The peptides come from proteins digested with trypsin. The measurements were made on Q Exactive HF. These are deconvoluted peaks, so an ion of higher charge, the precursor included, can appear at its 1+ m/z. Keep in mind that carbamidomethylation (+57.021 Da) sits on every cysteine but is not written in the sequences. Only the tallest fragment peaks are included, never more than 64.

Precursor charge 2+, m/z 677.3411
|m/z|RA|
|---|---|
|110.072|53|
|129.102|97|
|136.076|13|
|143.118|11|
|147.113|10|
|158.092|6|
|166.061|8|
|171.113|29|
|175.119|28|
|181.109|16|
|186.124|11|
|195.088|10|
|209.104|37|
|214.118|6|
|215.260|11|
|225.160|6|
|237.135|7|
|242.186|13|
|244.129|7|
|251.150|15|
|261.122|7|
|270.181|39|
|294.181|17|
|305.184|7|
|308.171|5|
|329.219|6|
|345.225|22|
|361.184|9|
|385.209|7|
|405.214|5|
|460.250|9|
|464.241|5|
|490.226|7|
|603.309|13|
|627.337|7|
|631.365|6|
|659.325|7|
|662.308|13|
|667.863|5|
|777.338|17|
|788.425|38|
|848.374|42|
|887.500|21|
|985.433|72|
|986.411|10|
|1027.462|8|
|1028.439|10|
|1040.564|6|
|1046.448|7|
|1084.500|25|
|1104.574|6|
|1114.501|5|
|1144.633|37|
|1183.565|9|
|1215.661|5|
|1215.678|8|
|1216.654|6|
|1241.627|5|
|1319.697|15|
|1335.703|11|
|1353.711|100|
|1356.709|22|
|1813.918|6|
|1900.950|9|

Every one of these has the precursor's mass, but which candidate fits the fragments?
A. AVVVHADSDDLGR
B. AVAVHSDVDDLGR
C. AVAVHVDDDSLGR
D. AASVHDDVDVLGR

A; AVVVHADSDDLGR.

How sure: 99%
Peaks accounted for: imm. H at 110.07 | a(2) at 143.12 | y(1)-NH3 at 158.09 | b(2) at 171.11 | y(1) at 175.12 | a(3) at 242.19 | b(3) at 270.18 | int(VHA) at 308.17 | y(3) at 345.23 | y(4) at 460.25 | y(6) at 662.31 | y(7) at 777.34 | y(8) at 848.37 | y(9) at 985.43 | y(10) at 1084.50 | y(11) at 1183.57